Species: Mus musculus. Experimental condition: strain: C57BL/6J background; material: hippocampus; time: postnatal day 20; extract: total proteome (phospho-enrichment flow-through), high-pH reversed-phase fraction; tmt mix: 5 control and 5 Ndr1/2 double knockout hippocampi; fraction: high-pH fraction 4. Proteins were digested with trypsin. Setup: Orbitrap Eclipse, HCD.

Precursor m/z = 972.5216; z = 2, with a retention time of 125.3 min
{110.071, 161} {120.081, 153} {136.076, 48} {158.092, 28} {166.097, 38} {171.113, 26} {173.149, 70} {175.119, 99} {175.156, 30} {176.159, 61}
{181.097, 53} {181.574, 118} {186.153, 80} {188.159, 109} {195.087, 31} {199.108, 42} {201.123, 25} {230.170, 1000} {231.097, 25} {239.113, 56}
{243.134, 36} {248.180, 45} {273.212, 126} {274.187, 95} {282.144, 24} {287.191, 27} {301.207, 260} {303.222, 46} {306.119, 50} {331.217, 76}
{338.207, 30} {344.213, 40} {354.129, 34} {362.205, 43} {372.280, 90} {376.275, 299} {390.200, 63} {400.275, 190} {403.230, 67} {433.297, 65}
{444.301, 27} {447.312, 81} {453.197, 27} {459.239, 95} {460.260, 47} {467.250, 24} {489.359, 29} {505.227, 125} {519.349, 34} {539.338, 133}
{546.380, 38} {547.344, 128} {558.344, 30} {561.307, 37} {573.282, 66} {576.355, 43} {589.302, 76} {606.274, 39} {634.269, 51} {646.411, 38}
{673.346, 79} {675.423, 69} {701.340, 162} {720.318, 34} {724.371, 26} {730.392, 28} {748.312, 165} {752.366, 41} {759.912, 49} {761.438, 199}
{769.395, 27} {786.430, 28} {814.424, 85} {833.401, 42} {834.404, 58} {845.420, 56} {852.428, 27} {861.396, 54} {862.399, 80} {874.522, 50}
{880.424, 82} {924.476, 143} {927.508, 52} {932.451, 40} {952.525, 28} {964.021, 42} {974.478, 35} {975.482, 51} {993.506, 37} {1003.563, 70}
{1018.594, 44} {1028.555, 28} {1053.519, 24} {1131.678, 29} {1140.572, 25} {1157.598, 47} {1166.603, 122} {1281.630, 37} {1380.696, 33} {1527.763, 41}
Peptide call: (+229.16)-TEEYQLFEELGK(+229.16) - firm, 99%
Modifications: a TMT 6/10/11-plex tag on the N-terminus and a TMT 6/10/11-plex tag on K12 | Calculated monoisotopic mass: 1943.0294 Da | Precursor mass error: -0.4 ppm | Share of listed intensity explained: 29% | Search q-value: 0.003 | Taxon: Mus musculus | Observed mass: 1943.029 Da | Residues the ladder does not order: none
Peak annotations: [(120.08, "Imm-F"), (136.08, "Imm-Y"), (230.17, "cleaved tag"), (303.22, "a1+"), (331.22, "b1+"), (376.28, "y1+"), (433.30, "y2+"), (460.26, "b2+"), (546.38, "y3+"), (561.31, "a3+"), (589.30, "b3+"), (675.42, "y4+"), (724.37, "a4+"), (752.37, "b4+"), (852.43, "a5+"), (880.42, "b5+"), (993.51, "b6+"), (1140.57, "b7+")]